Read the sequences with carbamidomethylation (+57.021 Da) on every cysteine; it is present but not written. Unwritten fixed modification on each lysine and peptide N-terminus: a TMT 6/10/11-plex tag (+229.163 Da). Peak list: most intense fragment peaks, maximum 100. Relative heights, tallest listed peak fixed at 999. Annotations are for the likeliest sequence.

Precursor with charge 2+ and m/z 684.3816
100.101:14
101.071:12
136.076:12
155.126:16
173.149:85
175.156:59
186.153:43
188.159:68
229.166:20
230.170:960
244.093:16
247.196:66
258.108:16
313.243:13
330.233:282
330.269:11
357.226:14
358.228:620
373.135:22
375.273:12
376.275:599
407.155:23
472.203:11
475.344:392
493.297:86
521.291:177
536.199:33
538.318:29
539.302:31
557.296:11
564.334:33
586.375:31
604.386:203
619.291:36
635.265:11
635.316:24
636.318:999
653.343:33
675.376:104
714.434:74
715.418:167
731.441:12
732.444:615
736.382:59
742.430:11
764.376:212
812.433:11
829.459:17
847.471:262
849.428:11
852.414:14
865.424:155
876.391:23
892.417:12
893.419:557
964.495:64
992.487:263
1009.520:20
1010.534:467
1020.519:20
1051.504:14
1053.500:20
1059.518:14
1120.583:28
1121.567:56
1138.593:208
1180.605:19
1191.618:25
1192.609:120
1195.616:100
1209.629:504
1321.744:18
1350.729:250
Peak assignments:
- 376.28: y1+
- 475.34: y2+
- 604.39: y3+
- 732.44: y4+
- 847.47: y5+
- 1010.53: y6+
- 358.23: b1+
- 521.29: b2+
- 636.32: b3+
- 764.38: b4+
- 893.42: b5+
- 992.49: b6+
- 586.38: y3-H2O+
- 714.43: y4-H2O+
- 715.42: y4-NH3+
- 829.46: y5-H2O+
- 619.29: b3-NH3+
- 876.39: b5-NH3+
- 330.23: a1+
- 493.30: a2+
- 736.38: a4+
- 865.42: a5+
- 964.50: a6+
- 675.38: prec-H2O++
- 244.09: int. DQ
- 258.11: int. QE
- 373.14: int. DQE
- 407.16: int. YDQ
- 472.20: int. DQEV
- 536.20: int. YDQE
- 101.07: Q immonium
- 136.08: Y immonium
- 230.17: intact tag
Suggested sequence: QYDQEVK
Conf.: 99%
Theoretical neutral mass: 1366.7498 Da | Error: -0.9 ppm | Share of listed intensity explained: 78% | Cleavages seen: 6 of 6 | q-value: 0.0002 | From protein: 3-methyl-2-oxobutanoate hydroxymethyltransferase (panB, Q931E6) | Neutral mass: 1366.749 Da | Order not fixed by the main ion series: none

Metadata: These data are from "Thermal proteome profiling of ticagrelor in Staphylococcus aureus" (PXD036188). Sample species: Staphylococcus aureus. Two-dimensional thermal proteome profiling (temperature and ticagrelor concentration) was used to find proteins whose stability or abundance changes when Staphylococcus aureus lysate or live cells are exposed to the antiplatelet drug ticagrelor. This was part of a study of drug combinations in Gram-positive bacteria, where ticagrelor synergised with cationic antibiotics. Sample conditions: tmt mix: ticagrelor doses and temperatures (2D thermal proteome profiling). Proteins were proteolysed with trypsin. Measured on Q Exactive.